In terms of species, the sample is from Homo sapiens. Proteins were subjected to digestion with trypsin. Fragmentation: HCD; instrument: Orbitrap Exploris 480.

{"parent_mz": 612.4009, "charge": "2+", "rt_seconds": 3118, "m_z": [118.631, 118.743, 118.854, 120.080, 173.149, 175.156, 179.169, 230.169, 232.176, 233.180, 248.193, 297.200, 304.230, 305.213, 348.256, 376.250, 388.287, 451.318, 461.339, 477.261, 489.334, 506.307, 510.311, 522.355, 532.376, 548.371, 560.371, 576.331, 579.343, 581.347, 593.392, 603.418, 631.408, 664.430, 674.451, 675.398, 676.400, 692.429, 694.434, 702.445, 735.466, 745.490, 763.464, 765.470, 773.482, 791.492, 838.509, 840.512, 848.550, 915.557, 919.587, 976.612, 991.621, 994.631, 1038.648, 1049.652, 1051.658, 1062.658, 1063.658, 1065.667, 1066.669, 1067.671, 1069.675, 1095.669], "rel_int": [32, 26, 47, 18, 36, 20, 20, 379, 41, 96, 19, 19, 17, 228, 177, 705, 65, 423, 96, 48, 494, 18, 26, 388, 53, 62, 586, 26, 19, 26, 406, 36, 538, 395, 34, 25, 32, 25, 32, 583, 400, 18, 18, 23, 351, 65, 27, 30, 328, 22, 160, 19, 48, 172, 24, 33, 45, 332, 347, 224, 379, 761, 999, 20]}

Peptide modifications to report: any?
Yes. The peptide carries the following: a TMTpro tag on the N-terminus and a TMTpro tag on K7.

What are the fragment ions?
| m/z | ion |
|---|---|
| 305.213 | intact tag |
| 348.256 | a1+ |
| 376.250 | b1+ |
| 451.318 | y1+ |
| 461.339 | a2+ |
| 489.334 | b2+ |
| 522.355 | y2+ |
| 532.376 | a3+ |
| 560.371 | b3+ |
| 593.392 | y3+ |
| 603.418 | a4+ |
| 631.408 | b4+ |
| 664.430 | y4+ |
| 674.451 | a5+ |
| 702.445 | b5+ |
| 735.466 | y5+ |
| 745.490 | a6+ |
| 773.482 | b6+ |
| 848.550 | y6+ |

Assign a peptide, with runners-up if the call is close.
(tmtpro)-ALAAAAK(tmtpro)
Chance of being right: 0.99

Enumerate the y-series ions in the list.
y1, y2, y3, y4, y5 and y6.

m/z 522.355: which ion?
The peak at m/z 522.355 is y2+: the last 2 residues (AK), charge 1+.

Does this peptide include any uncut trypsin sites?
None.